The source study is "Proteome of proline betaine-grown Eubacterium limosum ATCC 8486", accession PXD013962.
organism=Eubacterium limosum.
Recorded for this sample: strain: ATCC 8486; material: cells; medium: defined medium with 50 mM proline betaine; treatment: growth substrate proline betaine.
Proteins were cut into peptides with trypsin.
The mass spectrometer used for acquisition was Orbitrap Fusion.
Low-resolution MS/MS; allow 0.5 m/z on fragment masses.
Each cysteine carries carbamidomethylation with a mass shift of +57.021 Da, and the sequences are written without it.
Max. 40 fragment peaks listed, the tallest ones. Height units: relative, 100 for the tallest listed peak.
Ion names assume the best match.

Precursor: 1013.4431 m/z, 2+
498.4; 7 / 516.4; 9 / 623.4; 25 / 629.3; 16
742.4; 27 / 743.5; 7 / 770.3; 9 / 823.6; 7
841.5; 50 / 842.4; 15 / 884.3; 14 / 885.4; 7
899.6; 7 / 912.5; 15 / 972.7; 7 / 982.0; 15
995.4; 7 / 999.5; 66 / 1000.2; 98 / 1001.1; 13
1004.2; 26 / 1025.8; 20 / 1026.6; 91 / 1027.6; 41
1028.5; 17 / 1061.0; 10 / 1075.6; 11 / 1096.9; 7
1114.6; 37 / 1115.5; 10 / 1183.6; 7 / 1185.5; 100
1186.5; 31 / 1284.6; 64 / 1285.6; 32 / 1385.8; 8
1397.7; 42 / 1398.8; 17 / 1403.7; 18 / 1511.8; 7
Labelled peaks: b_5-H2O 498.4; b_5 516.4; y_6 623.4; b_6 629.3; b_7 742.4; b_7 13C 743.5; y_7 770.3; b_8-H2O 823.6; b_8 841.5; b_8 13C 842.4; y_8 884.3; y_8 13C 885.4; y_17++ 899.6; b_9 912.5; y_9 999.5; y_10 1114.6; y_10 13C 1115.5; y_11 1185.5; y_11 13C 1186.5; y_12 1284.6; y_12 13C 1285.6; b_13-H2O 1385.8; y_13 1397.7; y_13 13C 1398.8; b_13 1403.7
Sequence: VEDGDIIVADDNFGCGSSR
Conf.: confident
Chemical formula: C82H128N24O34S | Calculated monoisotopic mass: 2024.8745 Da | Matched intensity: 63% | Bond coverage: 10 of 18